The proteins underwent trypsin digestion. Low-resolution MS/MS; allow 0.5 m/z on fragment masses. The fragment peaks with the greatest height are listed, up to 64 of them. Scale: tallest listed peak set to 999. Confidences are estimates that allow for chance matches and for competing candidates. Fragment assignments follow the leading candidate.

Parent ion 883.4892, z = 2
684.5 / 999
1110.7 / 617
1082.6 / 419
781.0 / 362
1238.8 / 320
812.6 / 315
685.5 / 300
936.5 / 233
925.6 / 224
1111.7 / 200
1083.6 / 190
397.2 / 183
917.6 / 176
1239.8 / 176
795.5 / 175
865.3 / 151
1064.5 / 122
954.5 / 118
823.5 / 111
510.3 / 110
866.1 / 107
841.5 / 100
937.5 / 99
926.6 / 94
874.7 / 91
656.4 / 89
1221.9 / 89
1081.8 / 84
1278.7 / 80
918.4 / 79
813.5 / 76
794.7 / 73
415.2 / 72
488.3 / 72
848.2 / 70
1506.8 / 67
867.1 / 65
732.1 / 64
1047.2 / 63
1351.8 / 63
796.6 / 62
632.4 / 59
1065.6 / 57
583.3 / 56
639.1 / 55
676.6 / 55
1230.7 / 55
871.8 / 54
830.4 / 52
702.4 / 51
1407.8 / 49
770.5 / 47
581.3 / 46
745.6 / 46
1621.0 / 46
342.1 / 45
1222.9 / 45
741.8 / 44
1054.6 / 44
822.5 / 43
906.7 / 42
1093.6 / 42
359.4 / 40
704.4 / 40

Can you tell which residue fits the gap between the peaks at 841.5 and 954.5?
The separation is 113.0, consistent with leucine or isoleucine (L/I) at residue mass 113.1.

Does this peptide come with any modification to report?
No reportable modification.

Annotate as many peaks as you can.
684.5 = y6 | 1110.7 = y10 | 1082.6 = b10 | 1238.8 = y11 | 812.6 = y7 | 685.5 = y6 13C | 936.5 = b9-H2O | 925.6 = y8 | 1111.7 = y10 13C | 1083.6 = b10 13C | 397.2 = b4-H2O | 1239.8 = y11 13C | 795.5 = y7-NH3 | 1064.5 = b10-H2O | 954.5 = b9 | 823.5 = b8-H2O | 510.3 = b5-H2O | 841.5 = b8 | 926.6 = y8 13C | 874.7 = precursor-H2O++ | 656.4 = b6 | 1278.7 = b12 | 794.7 = y7-H2O | 415.2 = b4 | 488.3 = y4 | 1506.8 = b14 | 1351.8 = y12 | 796.6 = y7-NH3 13C | 676.6 = y12++ | 1407.8 = b13 | 1054.6 = a10 | 1093.6 = y10-NH3 | 359.4 = y3

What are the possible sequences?
#1 EGVEIQGQLQPVEVIK (very strong)